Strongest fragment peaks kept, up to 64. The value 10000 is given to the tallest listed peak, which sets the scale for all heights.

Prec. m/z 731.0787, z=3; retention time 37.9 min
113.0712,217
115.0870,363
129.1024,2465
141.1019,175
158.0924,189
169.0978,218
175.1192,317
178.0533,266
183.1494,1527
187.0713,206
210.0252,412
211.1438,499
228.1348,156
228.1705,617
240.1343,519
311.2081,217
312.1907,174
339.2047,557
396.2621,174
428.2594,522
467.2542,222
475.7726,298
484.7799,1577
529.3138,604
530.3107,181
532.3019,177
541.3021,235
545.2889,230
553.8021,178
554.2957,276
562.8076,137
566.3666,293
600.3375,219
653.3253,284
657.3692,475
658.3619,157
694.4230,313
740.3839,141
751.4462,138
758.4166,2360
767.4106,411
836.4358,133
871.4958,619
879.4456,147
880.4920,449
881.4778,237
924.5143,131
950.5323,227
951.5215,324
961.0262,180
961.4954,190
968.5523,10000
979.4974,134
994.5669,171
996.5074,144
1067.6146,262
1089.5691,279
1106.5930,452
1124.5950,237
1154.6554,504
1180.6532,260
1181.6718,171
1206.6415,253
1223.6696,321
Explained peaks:
ion	m/z
y1	175.1192
y4	428.2594
y5	529.3138
y6	657.3692
y7	758.4166
y8	871.4958
y9	968.5523
y9++	484.7799
y10	1067.6146
y11	1154.6554
b2	228.1705
b4	396.2621
b6	566.3666
b7	694.4230
b8	751.4462
b9	880.4920
b11	1124.5950
b11++	562.8076
b12	1223.6696
y1-NH3	158.0924
y9-H2O	950.5323
y9-NH3	951.5215
y9-H2O++	475.7726
b2-NH3	211.1438
b7-NH3++	339.2047
b11-H2O	1106.5930
b11-H2O++	553.8021
b11-NH3++	554.2957
b12-NH3	1206.6415
int(PA-CO)	141.1019
int(PA)	169.0978
int(GE)	187.0713
int(VQ)	228.1348
int(PAA)	240.1343
int(PIT)	312.1907
int(PITQT)	541.3021
Likeliest peptide: KVPAAVQGER(cit)SVPITQTGPVR
ID confidence: confident
Other contenders: -
PTMs: citrullination on R10
Molecular formula: C95H163N29O30
Theoretical neutral mass: 2190.2121 Da
Explained intensity: 72%
Backbone bonds with an ion: 15 of 20
Neutral mass: 2190.214 Da
Residues the ladder does not order: K1-V2, P3-A4, A5-V6, G18-V20

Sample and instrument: Digestion: trypsin. Instrument: Q Exactive (fragmentation by HCD).